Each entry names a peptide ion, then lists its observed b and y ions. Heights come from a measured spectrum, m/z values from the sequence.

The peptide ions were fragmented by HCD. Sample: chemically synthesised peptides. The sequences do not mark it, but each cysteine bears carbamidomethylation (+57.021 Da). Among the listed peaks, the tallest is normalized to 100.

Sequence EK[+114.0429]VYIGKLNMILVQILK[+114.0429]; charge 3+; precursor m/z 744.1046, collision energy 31
244.166 8 y3++
261.156 100 y1
372.188 14 b2
374.240 62 y2
471.256 13 b3
487.324 14 y3
580.327 3 b9++
615.382 7 y4
634.320 3 b4
645.847 6 b10++
702.389 19 b11++
713.944 3 y11++
714.451 7 y5
742.455 6 y12++
747.404 7 b5
758.931 14 b12++
804.425 3 b6
808.466 11 b13++
827.535 14 y6
872.495 12 b14++
880.529 6 y14++
929.037 6 b15++
930.063 5 y15++
940.619 6 y7
985.579 5 b16++
1071.659 4 y8
1185.702 3 y9

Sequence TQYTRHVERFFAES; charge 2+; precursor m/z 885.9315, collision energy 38
106.050 4 y1
230.114 100 b2
235.092 4 y2
393.177 14 b3
508.251 16 b8++
586.302 20 b9++
639.323 11 y10++
650.326 20 b5
689.847 6 y11++
733.370 8 b11++
756.367 22 y6
768.889 13 b12++
771.378 7 y12++
787.385 15 b6
833.410 34 b13++
984.479 22 y8
1015.496 19 b8
1121.537 45 y9

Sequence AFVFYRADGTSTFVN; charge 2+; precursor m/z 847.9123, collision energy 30
133.061 15 y1
219.113 100 b2
232.129 25 y2
318.181 56 b3
379.198 5 y3
465.250 10 b4
514.253 2 b9++
564.777 20 b10++
628.313 17 b5
658.817 4 b12++
784.414 17 b6
855.451 11 b7
970.478 34 b8
1027.500 12 b9
1067.512 5 y10
1128.547 35 b10
1215.579 24 b11
1230.575 8 y11
1316.627 57 b12
1377.643 13 y12
1463.695 50 b13
1476.712 5 y13

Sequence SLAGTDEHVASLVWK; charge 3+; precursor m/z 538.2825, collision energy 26
147.113 2 y1
201.123 19 b2
272.160 2 b3
333.192 6 y2
432.261 1 y3
470.274 2 y8++
534.795 2 y9++
592.309 2 y10++
632.377 2 y5
642.833 4 y11++
671.344 23 y12++
703.414 5 y6
706.862 100 y13++
763.404 1 y14++
802.482 3 y7
939.541 2 y8
981.464 1 b10

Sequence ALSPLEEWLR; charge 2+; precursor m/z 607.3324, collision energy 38
175.119 32 y1
185.128 78 b2
272.160 13 b3
288.203 9 y2
423.229 1 y6++
471.756 39 y7++
474.282 33 y3
515.272 4 y8++
603.325 48 y4
732.367 100 y5
845.452 71 y6
926.462 2 b8
942.504 73 y7
1029.536 45 y8

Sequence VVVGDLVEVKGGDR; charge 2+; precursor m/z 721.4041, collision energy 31
175.119 32 y1
199.144 77 b2
290.146 2 y2
298.213 6 b3
347.167 3 y3
355.234 3 b4
380.701 3 y7++
404.189 27 y4
430.235 4 y8++
470.261 10 b5
486.777 9 y9++
532.284 23 y5
544.291 6 y10++
572.801 32 y11++
583.345 11 b6
622.336 100 y12++
631.352 24 y6
671.870 22 y13++
682.413 4 b7
760.395 52 y7
811.456 5 b8
859.463 44 y8
972.547 21 y9
1087.574 13 y10
1144.596 59 y11
1243.664 54 y12

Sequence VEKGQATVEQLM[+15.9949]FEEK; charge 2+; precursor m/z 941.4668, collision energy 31
147.113 14 y1
229.118 29 b2
276.155 31 y2
357.213 12 b3
405.198 14 y3
414.235 15 b4
542.293 38 b5
552.266 33 y4
613.330 30 b6
635.305 16 y10++
699.302 16 y5
714.378 21 b7
812.386 14 y6
813.446 28 b8
827.411 100 y14++
891.933 20 y15++
940.444 22 y7
1069.487 49 y8
1168.555 29 y9
1183.632 15 b11
1269.603 49 y10
1330.667 5 b12
1340.640 33 y11
1468.699 6 y12
1525.720 34 y13

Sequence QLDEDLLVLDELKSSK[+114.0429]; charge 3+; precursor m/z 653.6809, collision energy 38
242.150 26 b2
261.156 51 y1
348.188 35 y2
357.177 22 b3
435.220 54 y3
486.219 12 b4
517.280 4 y8++
563.315 100 y4
601.246 48 b5
676.399 57 y5
714.330 69 b6
737.412 7 y12++
805.441 34 y6
806.427 32 b14++
827.415 33 b7
920.468 88 y7
926.483 8 b8
1033.552 56 y8
1132.621 22 y9
1245.705 4 y10